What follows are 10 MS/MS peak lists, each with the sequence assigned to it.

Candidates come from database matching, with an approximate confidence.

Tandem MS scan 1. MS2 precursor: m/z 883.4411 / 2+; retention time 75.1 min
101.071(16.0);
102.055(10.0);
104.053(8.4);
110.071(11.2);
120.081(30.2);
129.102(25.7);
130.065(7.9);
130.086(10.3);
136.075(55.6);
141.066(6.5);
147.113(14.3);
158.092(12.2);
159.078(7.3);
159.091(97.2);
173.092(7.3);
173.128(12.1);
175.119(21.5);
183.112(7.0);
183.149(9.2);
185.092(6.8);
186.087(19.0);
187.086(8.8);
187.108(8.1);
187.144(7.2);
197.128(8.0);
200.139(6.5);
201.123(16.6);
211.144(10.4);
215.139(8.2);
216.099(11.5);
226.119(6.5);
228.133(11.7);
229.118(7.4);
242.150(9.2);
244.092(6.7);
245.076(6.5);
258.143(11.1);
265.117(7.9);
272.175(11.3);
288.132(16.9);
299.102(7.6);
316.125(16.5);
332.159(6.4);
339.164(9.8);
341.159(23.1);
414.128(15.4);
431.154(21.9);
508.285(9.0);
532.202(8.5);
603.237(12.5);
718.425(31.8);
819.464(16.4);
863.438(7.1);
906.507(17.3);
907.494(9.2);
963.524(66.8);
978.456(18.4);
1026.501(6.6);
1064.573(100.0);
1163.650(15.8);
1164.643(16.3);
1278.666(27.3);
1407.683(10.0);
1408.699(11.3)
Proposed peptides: {"ATWEDVTGSTPLSFVR": "firm"}
What each peak is: 175.119: y1, 508.285: y4, 718.425: y6, 819.464: y7, 906.507: y8, 963.524: y9, 1064.573: y10, 1163.650: y11, 1278.666: y12, 173.092: b2, 603.237: b5, 158.092: y1-NH3, 341.159: b3-H2O, 141.066: int(TG-H2O), 159.078: int(TG), 173.128: int(VT-CO), 183.112: int(VT-H2O), 183.149: int(PL-CO), 201.123: int(VT), 211.144: int(PL), 245.076: int(ED), 258.143: int(VTG), 288.132: int(TW), 431.154: int(WED), 532.202: int(TWED), 102.055: Imm-E, 120.081: Imm-F, 159.091: Imm-W, 1164.643: y11 isotope

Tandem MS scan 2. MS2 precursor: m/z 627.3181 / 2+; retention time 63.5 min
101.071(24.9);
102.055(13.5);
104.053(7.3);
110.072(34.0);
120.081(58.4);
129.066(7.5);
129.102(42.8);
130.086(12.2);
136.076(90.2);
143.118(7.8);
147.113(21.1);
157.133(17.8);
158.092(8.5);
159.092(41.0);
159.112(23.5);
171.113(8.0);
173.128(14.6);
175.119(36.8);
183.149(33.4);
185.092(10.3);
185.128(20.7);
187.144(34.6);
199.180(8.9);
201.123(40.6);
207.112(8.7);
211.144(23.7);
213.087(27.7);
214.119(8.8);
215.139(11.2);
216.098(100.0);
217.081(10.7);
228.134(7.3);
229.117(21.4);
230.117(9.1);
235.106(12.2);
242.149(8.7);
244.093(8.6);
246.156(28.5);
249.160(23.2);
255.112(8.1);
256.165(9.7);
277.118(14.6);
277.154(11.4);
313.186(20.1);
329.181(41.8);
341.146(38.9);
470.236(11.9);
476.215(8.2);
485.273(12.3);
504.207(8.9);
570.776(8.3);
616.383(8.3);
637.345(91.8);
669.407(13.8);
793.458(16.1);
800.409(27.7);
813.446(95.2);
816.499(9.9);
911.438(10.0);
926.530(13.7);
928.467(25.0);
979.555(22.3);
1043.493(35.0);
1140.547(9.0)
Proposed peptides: {"LPDQYPAFFR": "firm"}
What each peak is: 175.119: y1, 637.345: y5, 800.409: y6, 928.467: y7, 1043.493: y8, 1140.547: y9, 570.776: y9^2+, 211.144: b2, 158.092: y1-NH3, 911.438: y7-NH3, 183.149: a2, 341.146: int(PDQ), 504.207: int(PDQY), 101.071: Imm-Q, 120.081: Imm-F, 136.076: Imm-Y

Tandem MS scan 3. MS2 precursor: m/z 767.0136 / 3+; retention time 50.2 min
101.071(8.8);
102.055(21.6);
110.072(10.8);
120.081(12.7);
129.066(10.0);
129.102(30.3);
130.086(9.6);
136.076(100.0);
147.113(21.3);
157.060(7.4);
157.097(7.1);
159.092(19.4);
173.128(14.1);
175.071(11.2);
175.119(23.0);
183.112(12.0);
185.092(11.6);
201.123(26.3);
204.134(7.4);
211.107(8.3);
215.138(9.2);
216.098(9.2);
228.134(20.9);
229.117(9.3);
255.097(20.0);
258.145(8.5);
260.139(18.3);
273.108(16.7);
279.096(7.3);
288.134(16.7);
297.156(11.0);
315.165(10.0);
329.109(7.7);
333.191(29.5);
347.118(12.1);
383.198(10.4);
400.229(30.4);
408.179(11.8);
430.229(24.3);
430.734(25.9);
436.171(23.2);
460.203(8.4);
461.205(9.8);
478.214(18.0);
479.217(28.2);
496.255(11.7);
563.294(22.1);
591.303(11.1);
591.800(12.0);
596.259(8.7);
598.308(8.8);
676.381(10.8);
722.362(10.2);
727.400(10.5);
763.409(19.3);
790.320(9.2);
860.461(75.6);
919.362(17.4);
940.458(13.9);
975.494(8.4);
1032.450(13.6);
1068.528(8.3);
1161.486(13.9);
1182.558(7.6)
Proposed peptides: {"KESNSEDELEYDPSLYPQR": "firm"}
What each peak is: 175.119: y1, 400.229: y3, 563.294: y4, 676.381: y5, 763.409: y6, 860.461: y7, 430.734: y7^2+, 975.494: y8, 258.145: b2, 790.320: b7, 919.362: b8, 1032.450: b9, 1161.486: b10, 101.071: Imm-Q, 102.055: Imm-E, 136.076: Imm-Y

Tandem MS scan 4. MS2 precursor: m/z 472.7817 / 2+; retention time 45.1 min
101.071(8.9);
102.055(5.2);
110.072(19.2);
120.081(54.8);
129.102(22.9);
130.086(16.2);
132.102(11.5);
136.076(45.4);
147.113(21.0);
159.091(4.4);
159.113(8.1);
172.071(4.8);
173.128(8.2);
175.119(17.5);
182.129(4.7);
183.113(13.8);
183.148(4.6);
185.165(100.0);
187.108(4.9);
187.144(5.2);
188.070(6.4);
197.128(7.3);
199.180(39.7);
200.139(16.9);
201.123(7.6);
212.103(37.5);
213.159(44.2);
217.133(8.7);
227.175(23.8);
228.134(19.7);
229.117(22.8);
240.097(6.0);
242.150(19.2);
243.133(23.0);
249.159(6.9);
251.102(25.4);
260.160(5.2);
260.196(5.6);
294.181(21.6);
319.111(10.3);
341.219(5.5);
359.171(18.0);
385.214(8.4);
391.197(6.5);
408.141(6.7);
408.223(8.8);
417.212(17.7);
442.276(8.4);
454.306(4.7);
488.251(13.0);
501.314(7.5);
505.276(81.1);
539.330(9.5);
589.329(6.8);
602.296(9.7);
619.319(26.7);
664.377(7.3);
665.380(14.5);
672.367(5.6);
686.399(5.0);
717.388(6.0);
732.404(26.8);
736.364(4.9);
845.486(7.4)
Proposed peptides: {"VLINPNFK": "firm"}
What each peak is: 147.113: y1, 294.181: y2, 408.223: y3, 505.276: y4, 619.319: y5, 732.404: y6, 845.486: y7, 213.159: b2, 129.102: y1-H2O, 130.086: y1-NH3, 391.197: y3-NH3, 488.251: y4-NH3, 602.296: y5-NH3, 185.165: a2, 199.180: int(LI-CO), 200.139: int(IN-CO), 212.103: int(NP), 227.175: int(LI), 228.134: int(IN), 341.219: int(LIN), 359.171: int(PNF), 120.081: Imm-F

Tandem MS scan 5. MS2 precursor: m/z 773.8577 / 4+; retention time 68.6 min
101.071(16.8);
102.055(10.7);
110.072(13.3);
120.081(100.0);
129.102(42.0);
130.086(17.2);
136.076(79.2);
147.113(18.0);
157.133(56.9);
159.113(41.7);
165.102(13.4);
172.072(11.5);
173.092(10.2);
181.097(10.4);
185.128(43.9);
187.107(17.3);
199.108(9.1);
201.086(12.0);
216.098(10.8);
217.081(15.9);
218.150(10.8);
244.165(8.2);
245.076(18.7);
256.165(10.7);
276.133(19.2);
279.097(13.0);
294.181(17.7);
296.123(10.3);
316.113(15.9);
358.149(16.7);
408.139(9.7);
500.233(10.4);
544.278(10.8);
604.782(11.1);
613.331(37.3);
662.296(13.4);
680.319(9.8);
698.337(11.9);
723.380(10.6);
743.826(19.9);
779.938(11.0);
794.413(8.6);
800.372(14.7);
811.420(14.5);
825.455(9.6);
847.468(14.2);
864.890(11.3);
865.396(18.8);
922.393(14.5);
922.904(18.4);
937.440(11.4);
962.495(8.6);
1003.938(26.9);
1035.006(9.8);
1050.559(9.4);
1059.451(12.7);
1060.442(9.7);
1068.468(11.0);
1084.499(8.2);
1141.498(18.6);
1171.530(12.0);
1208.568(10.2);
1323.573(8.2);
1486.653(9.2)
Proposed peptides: {"ALAEDPTIFQYDELYDDMDSKREEAK": "firm"}
What each peak is: 147.113: y1, 218.150: y2, 847.468: y7, 962.495: y8, 1208.568: y10, 604.782: y10^2+, 1323.573: y11, 662.296: y11^2+, 1486.653: y12, 743.826: y12^2+, 800.372: y13^2+, 864.890: y14^2+, 922.393: y15^2+, 1003.938: y16^2+, 1141.498: y18^2+, 185.128: b2, 256.165: b3, 500.233: b5, 698.337: b7, 811.420: b8, 129.102: y1-H2O, 130.086: y1-NH3, 1059.451: y17-NH3^2+, 680.319: b7-H2O, 157.133: a2, 173.092: int(AE-CO), 181.097: int(PT-H2O), 199.108: int(PT), 201.086: int(AE), 217.081: int(ED-CO), 245.076: int(ED), 276.133: int(FQ), 279.097: int(YD), 316.113: int(AED), 408.139: int(YDE), 101.071: Imm-Q, 102.055: Imm-E, 120.081: Imm-F, 136.076: Imm-Y, 865.396: y14^2+ isotope

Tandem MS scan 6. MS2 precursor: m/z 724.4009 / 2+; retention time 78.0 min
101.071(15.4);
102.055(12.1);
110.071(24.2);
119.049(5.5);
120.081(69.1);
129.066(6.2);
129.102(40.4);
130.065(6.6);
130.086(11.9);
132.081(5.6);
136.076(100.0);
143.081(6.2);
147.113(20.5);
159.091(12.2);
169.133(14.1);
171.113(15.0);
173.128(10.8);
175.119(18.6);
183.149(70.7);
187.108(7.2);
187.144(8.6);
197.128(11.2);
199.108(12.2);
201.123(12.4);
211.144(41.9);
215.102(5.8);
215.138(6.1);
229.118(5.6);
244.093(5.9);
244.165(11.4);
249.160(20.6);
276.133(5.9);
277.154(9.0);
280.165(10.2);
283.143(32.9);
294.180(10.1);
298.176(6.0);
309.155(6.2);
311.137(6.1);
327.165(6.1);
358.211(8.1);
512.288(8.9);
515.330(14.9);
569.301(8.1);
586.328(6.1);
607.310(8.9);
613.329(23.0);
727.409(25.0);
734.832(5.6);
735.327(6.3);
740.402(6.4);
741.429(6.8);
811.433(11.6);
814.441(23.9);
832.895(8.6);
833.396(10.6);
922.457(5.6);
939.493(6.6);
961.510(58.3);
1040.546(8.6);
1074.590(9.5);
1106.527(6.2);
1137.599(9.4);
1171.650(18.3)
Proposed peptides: {"YLPIFSPDLNLR": "firm"}
What each peak is: 175.119: y1, 515.330: y4, 727.409: y6, 814.441: y7, 961.510: y8, 1074.590: y9, 1171.650: y10, 586.328: y10^2+, 277.154: b2, 613.329: y5-NH3, 249.160: a2, 358.211: int(PIF), 120.081: Imm-F, 136.076: Imm-Y

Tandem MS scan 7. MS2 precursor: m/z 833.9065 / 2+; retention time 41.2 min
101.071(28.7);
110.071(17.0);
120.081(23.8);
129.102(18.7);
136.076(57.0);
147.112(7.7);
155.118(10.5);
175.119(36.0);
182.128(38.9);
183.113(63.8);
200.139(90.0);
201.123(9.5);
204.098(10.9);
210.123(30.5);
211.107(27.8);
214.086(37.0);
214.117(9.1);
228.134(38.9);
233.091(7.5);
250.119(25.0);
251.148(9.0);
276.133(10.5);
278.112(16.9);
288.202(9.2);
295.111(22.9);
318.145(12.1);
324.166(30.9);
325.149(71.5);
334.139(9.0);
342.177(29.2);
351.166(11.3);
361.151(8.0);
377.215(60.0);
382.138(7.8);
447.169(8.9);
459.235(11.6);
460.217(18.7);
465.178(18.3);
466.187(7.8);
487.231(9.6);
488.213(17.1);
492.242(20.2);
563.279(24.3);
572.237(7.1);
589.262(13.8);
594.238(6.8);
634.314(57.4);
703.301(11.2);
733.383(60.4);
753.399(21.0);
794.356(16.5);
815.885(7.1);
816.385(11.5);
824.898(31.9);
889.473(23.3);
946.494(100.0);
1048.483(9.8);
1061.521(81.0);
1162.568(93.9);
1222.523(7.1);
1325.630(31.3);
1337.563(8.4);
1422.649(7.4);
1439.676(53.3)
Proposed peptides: {"QVNYTDGGVVAADTTR": "firm"}
What each peak is: 175.119: y1, 377.215: y3, 492.242: y4, 563.279: y5, 634.314: y6, 733.383: y7, 889.473: y9, 946.494: y10, 1061.521: y11, 1162.568: y12, 1325.630: y13, 1439.676: y14, 228.134: b2, 342.177: b3, 1422.649: y14-NH3, 210.123: b2-H2O, 211.107: b2-NH3, 324.166: b3-H2O, 325.149: b3-NH3, 487.231: b4-H2O, 488.213: b4-NH3, 589.262: b5-NH3, 703.301: b6-H2O, 101.071: a1, 200.139: a2, 824.898: parent-H2O^2+, 214.117: int(VN), 250.119: int(NY-CO), 278.112: int(NY), 136.076: Imm-Y

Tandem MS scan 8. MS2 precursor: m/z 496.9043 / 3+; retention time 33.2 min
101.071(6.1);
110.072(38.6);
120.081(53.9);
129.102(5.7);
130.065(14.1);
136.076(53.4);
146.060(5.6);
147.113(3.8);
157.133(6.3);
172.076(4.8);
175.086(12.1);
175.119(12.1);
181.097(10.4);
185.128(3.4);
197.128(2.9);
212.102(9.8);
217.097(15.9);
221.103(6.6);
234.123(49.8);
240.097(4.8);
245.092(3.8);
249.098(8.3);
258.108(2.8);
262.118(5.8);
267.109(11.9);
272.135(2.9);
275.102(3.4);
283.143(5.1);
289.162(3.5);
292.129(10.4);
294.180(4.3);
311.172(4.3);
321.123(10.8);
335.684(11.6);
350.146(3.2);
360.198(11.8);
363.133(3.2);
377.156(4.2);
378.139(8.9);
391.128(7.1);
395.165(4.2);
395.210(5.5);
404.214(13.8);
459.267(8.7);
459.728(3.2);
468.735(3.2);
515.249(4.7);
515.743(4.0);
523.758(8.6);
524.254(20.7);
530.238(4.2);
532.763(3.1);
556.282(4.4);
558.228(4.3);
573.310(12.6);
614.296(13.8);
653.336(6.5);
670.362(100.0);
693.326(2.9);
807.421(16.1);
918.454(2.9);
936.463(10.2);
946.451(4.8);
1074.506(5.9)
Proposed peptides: {"NFYQEHPNVANR": "firm"}
What each peak is: 175.119: y1, 289.162: y2, 360.198: y3, 459.267: y4, 573.310: y5, 670.362: y6, 335.684: y6^2+, 807.421: y7, 404.214: y7^2+, 936.463: y8, 468.735: y8^2+, 532.763: y9^2+, 614.296: y10^2+, 262.118: b2, 272.135: y2-NH3, 556.282: y5-NH3, 653.336: y6-NH3, 918.454: y8-H2O, 459.728: y8-H2O^2+, 523.758: y9-H2O^2+, 524.254: y9-NH3^2+, 245.092: b2-NH3, 234.123: a2, 212.102: int(PN), 240.097: int(QE-H2O), 249.098: int(EH-H2O), 258.108: int(QE), 267.109: int(EH), 292.129: int(YQ), 311.172: int(PNV), 377.156: int(QEH-H2O), 395.165: int(QEH), 558.228: int(YQEH), 101.071: Imm-Q, 110.072: Imm-H, 120.081: Imm-F, 136.076: Imm-Y

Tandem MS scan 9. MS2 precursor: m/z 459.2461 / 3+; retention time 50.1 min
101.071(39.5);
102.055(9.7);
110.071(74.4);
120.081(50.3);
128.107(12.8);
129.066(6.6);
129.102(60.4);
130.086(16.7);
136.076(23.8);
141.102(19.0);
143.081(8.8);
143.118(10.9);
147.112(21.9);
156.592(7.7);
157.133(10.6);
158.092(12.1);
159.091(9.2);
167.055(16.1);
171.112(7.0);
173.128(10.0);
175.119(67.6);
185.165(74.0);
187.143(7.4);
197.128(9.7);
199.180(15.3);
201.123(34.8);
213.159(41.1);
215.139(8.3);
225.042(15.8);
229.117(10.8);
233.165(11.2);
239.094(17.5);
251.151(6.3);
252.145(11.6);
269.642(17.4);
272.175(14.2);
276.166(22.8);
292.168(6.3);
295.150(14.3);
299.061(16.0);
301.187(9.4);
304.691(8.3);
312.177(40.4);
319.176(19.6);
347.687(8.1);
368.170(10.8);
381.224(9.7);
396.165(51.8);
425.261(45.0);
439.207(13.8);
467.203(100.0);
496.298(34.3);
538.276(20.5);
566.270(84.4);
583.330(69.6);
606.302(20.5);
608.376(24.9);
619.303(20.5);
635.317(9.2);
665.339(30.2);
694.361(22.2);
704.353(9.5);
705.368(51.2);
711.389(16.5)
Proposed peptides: {"(-17.03)-QFHAVVQSAIHR": "firm"}
What each peak is: 175.119: y1, 312.177: y2, 156.592: y2^2+, 425.261: y3, 496.298: y4, 583.330: y5, 292.168: y5^2+, 711.389: y6, 396.165: b3, 467.203: b4, 566.270: b5, 665.339: b6, 158.092: y1-NH3, 295.150: y2-NH3, 694.361: y6-NH3, 347.687: y6-NH3^2+, 368.170: a3, 439.207: a4, 538.276: a5, 143.118: int(AV-CO), 171.112: int(AV), 251.151: int(IH), 101.071: Imm-Q, 110.071: Imm-H, 120.081: Imm-F

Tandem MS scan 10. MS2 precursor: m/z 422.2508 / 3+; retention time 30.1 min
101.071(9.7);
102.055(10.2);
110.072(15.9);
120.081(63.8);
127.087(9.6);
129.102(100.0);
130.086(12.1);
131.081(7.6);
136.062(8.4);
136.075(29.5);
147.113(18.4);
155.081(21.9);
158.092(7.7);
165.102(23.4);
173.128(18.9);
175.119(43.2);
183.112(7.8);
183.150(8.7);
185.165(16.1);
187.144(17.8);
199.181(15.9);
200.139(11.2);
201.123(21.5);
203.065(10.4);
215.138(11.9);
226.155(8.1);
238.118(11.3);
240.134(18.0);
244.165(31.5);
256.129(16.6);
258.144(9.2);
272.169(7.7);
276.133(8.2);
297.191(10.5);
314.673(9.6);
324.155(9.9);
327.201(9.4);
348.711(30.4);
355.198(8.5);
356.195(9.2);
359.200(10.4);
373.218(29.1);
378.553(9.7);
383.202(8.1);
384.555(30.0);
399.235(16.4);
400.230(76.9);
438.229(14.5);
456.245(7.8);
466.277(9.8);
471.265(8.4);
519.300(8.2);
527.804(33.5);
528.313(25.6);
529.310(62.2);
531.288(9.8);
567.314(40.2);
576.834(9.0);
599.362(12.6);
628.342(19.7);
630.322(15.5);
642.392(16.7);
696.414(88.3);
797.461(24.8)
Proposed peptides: {"LPGTVTPAKPQR": "firm"}
What each peak is: 175.119: y1, 400.230: y3, 599.362: y5, 696.414: y6, 348.711: y6^2+, 797.461: y7, 399.235: y7^2+, 527.804: y10^2+, 384.555: y11^3+, 158.092: y1-NH3, 383.202: y3-NH3, 183.150: a2, 238.118: int(PGT-H2O), 240.134: int(GTV-H2O), 256.129: int(PGT), 258.144: int(GTV), 297.191: int(PAK), 355.198: int(PGTV), 456.245: int(PGTVT), 101.071: Imm-Q

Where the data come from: Origin (species): Drosophila melanogaster. Digest: trypsin. The instrument in this experiment was Q Exactive; ions were fragmented by HCD.